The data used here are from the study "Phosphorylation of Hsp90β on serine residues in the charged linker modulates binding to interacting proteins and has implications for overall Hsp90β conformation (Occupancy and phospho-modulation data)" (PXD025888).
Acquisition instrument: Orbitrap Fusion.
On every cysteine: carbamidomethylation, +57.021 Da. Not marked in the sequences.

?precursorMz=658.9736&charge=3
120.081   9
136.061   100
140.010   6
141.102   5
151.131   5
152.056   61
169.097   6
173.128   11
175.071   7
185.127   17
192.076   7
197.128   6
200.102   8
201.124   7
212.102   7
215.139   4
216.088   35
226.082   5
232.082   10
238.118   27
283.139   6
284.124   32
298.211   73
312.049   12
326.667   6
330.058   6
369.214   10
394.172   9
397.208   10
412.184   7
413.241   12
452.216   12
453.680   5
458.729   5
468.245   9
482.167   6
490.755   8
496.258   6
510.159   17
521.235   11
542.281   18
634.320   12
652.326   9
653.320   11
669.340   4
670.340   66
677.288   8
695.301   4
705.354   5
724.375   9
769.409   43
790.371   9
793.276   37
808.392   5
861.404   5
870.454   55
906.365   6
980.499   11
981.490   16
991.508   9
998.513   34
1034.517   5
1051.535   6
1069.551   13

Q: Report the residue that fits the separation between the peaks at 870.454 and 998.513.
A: The residue mass of glutamine (Q) is 128.059, which matches the gap of 128.059.

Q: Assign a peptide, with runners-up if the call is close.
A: SSS[Phospho]PAPADIAQTVQEDLR[Label:13C(6)15N(4)] - good; or SS[Phospho]SPAPADIAQTVQEDLR[Label:13C(6)15N(4)] - speculative; or S[Phospho]SSPAPADIAQTVQEDLR[Label:13C(6)15N(4)] - speculative
Too few site-determining ions to place the modification firmly.

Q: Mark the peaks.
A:
185.127	y1
298.211	y2
413.241	y3
542.281	y4
670.340	y5
769.409	y6
870.454	y7
998.513	y8
1069.551	y9
175.071	b2
510.159	b5
793.276	b8
906.365	b9
652.326	y5-H2O
326.667	y5-H2O^2+
980.499	y8-H2O
981.490	y8-NH3
490.755	y8-H2O^2+
1051.535	y9-H2O
724.375	y13-H2O^2+
412.184	b5-H3PO4
695.301	b8-H3PO4
482.167	a5
141.102	PA-CO internal
169.097	PA internal
173.128	TV-CO internal
200.102	AQ internal
201.124	TV internal
284.124	PAD internal
397.208	PADI internal
452.216	PAPAD internal
468.245	PADIA internal

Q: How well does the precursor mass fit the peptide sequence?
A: The calculated m/z equals 658.9730; accordingly, the error equals +1.0 ppm.